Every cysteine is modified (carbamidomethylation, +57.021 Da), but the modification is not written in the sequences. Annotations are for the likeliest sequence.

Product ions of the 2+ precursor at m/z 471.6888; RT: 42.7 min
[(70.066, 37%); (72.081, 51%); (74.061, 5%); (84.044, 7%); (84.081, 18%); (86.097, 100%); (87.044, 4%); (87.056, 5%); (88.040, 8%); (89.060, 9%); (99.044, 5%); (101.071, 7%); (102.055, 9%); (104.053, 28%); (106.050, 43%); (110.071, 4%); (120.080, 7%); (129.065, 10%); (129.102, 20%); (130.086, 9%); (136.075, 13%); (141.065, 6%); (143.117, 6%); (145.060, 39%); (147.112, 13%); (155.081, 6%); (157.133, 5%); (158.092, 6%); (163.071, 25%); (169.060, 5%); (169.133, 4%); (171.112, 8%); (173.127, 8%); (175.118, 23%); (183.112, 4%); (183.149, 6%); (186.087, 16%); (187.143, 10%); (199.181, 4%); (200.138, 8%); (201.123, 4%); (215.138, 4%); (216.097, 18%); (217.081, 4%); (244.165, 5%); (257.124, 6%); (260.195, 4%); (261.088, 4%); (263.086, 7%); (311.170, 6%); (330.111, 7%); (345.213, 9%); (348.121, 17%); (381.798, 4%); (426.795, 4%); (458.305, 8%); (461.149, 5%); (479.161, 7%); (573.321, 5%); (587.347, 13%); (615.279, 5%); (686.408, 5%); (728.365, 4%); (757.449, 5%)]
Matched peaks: 106.050 y1, 163.071 y2, 348.121 b3, 479.161 b4, 88.040 y1-H2O, 145.060 y2-H2O, 216.097 y3-H2O, 330.111 b3-H2O, 461.149 b4-H2O, 72.081 immonium V, 84.044 immonium E-H2O, 102.055 immonium E, 104.053 immonium M
Peptide call: MSEMMVAGS (almost certain, 99%)
Modified residues: none
Molecular formula: C36H63N9O14S3
Calculated monoisotopic mass: 941.3657 Da
Mass error: -2.8 ppm
Intensity explained: 35%
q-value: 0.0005
Neutral mass: 941.363 Da
Order taken from the database: M1-E3, M5-A7

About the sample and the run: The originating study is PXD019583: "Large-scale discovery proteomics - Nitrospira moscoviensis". The origin of the sample is Nitrospira moscoviensis. Sample conditions: run type: fraction series; strain: M-1; genome: NZ_CP011801.1; material: cells; medium: NOB mineral salts medium with nitrite; setting: membrane bioreactor, steady state; extract: soluble protein fraction, high pH reversed-phase fractionated; fraction: high pH fraction 3. Enzyme used for proteolysis: trypsin. Instrument | Q Exactive.